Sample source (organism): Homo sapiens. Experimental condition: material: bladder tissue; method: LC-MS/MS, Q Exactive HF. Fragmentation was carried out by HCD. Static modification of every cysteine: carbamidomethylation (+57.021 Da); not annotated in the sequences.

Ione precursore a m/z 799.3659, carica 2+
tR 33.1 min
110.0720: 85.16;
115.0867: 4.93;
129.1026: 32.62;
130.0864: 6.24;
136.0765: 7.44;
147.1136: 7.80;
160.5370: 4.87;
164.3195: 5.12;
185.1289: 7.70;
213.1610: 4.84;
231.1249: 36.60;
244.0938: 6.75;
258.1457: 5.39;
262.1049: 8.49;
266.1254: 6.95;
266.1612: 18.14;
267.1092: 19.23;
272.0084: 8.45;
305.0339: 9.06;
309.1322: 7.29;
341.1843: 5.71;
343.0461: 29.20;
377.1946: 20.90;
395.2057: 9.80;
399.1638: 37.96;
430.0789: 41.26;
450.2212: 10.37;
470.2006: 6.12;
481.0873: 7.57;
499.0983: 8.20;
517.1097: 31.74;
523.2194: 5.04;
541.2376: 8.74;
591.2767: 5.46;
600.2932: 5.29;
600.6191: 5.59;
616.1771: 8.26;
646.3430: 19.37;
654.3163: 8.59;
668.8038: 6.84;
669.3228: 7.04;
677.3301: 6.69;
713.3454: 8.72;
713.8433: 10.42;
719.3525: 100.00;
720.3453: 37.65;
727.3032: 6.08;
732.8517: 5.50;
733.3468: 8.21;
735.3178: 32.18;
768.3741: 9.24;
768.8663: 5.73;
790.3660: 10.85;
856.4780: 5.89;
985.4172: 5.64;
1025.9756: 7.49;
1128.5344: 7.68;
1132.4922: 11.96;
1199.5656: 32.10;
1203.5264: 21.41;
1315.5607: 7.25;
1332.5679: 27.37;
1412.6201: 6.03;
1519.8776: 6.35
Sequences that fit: {"KHEAFESDLAAHQD": "99%"}
Molecular formula: C68H100N20O25
Error: +0.2 ppm
Matched intensity: 45%
Bonds covered: 11 of 13
Interpreted peaks:
262.1049  y2
399.1638  y3
470.2006  y4
541.2376  y5
654.3163  y6
985.4172  y9
1132.4922  y10
1203.5264  y11
1332.5679  y12
735.3178  y13^2
266.1612  b2
395.2057  b3
1128.5344  b10
1199.5656  b11
600.2932  b11^2
732.8517  b13^2
244.0938  y2-18
523.2194  y5-18
1315.5607  y12-17
377.1946  b3-18
591.2767  b11-18^2
790.3660  precursor-18^2
185.1289  int LA
266.1254  int HQ
267.1092  int HE
110.0720  imm(H)
733.3468  b13^2+i